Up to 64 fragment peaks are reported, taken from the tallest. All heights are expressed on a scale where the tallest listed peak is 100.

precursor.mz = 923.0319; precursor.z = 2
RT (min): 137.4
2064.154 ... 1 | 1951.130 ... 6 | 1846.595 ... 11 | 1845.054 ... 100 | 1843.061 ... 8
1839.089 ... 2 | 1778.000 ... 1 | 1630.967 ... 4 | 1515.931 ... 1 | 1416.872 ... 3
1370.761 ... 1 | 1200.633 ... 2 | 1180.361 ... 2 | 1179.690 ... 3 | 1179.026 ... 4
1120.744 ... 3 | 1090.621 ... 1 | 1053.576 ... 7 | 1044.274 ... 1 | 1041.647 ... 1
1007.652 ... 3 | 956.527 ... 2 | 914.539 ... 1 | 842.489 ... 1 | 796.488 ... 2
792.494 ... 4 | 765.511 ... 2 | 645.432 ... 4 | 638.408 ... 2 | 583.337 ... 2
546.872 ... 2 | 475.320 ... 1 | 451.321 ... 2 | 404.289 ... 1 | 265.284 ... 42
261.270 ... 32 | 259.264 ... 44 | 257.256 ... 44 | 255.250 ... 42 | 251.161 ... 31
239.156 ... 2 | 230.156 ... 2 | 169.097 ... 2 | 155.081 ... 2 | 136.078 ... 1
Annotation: 451.32 y(1), 796.49 y(4), 956.53 y(5), 1053.58 y(6), 1200.63 y(7), 1370.76 y(9), 404.29 b(1), 475.32 b(2), 645.43 b(4), 792.49 b(5), 1845.05 precursor
Proposed peptide: [+304.2071]-VAGIFPC[+57.0215]PTFK[+304.2071]
How sure: 0.90
Modifications: a TMTpro tag on the N-terminus, carbamidomethylation on C7 and a TMTpro tag on K11; Precursor error: -1.3 ppm; Cleavages seen: 7 of 10; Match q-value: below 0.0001; Measured neutral mass: 1844.049 Da; Residues the ladder does not order: G3-I4, P8-F10

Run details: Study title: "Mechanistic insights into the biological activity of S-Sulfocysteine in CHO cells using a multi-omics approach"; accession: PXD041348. Source species: Cricetulus griseus. Conditions of this sample: run type: fraction series; strain: CHO-K1 GS; material: cells; extract: tryptic peptides, high pH reversed-phase fraction; fraction: fraction 4. Proteolysis was carried out with trypsin. These spectra were measured on timsTOF Pro.